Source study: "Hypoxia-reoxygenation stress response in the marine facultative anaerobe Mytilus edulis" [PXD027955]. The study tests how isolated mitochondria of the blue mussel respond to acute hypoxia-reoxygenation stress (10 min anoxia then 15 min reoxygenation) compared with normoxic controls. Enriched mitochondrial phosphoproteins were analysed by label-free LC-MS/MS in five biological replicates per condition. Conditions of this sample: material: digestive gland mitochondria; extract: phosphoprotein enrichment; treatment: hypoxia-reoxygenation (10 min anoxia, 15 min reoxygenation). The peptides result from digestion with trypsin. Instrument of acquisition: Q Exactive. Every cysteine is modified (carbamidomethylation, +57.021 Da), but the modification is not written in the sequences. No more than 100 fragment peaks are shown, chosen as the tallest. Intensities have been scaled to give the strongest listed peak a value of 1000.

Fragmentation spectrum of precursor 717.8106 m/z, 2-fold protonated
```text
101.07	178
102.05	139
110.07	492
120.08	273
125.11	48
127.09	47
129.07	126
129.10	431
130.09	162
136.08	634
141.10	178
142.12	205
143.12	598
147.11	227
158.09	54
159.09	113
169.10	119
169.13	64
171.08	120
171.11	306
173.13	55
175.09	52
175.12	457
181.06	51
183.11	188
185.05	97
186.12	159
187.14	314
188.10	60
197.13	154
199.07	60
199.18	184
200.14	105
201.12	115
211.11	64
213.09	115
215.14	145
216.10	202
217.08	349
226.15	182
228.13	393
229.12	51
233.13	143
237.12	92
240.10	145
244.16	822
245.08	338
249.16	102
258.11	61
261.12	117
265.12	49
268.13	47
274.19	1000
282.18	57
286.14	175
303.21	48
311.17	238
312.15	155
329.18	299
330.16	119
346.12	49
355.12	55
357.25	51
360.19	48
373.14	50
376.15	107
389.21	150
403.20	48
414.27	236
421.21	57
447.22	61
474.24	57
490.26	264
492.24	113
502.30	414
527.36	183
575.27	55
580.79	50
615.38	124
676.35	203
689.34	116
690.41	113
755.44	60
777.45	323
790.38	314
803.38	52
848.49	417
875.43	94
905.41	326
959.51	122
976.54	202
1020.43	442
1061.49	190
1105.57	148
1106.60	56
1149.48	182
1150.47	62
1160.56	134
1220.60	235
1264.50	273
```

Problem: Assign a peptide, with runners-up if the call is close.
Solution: GLDEDDNWTDVR
Match confidence: 0.99

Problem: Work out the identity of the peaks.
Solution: 274.19 (y(2)+); 143.12 (a(2)+); 175.12 (y(1)+); 1020.43 (y(8)+); 905.41 (y(7)+); 790.38 (y(6)+); 171.11 (b(2)+); 1264.50 (y(10)+); 490.26 (y(4)+); 676.35 (y(5)+); 1149.48 (y(9)+); 286.14 (b(3)+); 389.21 (y(3)+); 102.05 (Imm-E); 159.09 (Imm-W); 158.09 (y(1)-NH3+); 268.13 (b(3)-H2O+)

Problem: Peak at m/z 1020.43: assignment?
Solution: m/z 1020.43: y(8)+, the last 8 residues (DDNWTDVR), charge 1+.

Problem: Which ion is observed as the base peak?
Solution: The peak at m/z 274.19 is the ion y(2)+, which here means the last 2 residues (VR), charge 1+.